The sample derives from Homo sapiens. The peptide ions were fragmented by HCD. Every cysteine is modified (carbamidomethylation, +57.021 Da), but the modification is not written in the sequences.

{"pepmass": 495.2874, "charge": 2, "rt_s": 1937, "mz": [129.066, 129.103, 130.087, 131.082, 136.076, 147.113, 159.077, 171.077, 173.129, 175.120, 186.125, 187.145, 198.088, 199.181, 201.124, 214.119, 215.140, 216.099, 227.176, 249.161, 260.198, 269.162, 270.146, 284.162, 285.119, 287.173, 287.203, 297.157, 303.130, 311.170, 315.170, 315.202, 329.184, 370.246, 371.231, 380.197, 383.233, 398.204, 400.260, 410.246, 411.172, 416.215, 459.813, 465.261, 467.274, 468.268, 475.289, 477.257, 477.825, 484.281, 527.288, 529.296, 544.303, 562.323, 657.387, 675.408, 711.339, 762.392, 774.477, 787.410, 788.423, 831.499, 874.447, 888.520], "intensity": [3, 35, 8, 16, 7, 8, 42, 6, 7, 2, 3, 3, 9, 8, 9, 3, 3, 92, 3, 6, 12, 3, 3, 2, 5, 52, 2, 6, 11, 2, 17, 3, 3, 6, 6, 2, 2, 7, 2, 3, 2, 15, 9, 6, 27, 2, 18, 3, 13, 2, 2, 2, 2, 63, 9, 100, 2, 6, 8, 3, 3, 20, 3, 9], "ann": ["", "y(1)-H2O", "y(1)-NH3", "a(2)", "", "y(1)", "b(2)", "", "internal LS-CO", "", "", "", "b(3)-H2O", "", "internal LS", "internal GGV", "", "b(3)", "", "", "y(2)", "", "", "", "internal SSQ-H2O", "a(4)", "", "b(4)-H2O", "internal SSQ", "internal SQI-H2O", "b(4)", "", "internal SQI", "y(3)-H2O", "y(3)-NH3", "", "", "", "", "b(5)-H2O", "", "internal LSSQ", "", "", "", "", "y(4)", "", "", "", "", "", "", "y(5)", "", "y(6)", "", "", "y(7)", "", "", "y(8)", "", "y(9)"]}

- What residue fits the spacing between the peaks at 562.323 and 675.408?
  The match is leucine or isoleucine (L/I): gap 113.085, residue mass 113.084.

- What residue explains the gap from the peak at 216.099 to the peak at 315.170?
  Between the peaks lies a gap of 99.071, matching valine (V), for which the residue mass is 99.068.

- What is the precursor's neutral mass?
  From (m/z − 1.00728) × 2 we get 988.560 Da.

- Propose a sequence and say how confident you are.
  {"TGGVLSSQIK": "near certain, 99%"}

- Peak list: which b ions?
  b2, b3 and b4.

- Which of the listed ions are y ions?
  y1, y2, y4, y5, y6, y7, y8 and y9.